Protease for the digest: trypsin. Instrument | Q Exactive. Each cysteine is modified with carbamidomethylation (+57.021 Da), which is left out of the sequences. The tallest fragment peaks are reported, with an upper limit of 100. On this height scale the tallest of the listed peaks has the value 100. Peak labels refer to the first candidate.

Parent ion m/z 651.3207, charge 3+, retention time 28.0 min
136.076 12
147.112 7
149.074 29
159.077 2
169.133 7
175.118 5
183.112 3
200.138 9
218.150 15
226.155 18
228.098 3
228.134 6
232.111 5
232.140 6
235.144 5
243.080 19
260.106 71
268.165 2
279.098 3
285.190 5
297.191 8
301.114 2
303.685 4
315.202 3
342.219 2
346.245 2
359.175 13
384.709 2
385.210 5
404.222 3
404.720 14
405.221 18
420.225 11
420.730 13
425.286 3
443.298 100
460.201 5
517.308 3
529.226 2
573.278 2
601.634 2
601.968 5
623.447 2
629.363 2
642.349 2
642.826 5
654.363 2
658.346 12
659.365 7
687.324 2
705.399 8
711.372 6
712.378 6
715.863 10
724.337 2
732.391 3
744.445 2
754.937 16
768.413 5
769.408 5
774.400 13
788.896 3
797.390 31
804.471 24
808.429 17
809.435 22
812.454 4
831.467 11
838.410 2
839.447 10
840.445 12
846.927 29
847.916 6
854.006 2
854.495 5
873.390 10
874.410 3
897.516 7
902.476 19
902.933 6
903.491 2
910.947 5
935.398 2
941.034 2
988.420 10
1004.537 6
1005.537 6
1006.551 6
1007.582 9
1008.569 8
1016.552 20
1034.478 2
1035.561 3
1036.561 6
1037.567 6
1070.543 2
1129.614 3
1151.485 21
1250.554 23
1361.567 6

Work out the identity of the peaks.
y1 +K = 147.112, y2 +A = 218.150, y3 +K = 346.245, y4 +P = 443.298, y6 +TD = 659.365, y7 +D = 774.400, y10 +NLK = 1129.614, y12(2+) +GE = 658.346, y13(2+) +D = 715.863, y14(2+) +Y = 797.390, y15(2+) +V = 846.927, y16(2+) +Q = 910.947, b2 +MQ = 260.106, b3 +V = 359.175, y2-18 = 200.138, y4-18 = 425.286, y6-17 = 642.349, y15-17(2+) = 838.410, b2-17 = 243.080, a2 = 232.111, internal-PK = 226.155, internal-QV = 228.134, internal-YD = 279.098, internal-PKA = 297.191, internal-GEN = 301.114, internal-KDTD = 460.201, imm Y = 136.076

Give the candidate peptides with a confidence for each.
MQVYDGENLKDTDPKAK, probability 99%

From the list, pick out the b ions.
b2 and b3.

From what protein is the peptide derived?
Serine/threonine protein kinase (VL15_05485, A0A0J5XAZ1, Burkholderia cepacia), residues 381 to 397; it is shared, with other genes numbering 6.

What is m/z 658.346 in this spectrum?
Assignment for m/z 658.346: y12(2+), i.e. the last 12 residues (GENLKDTDPKAK), charge 2+.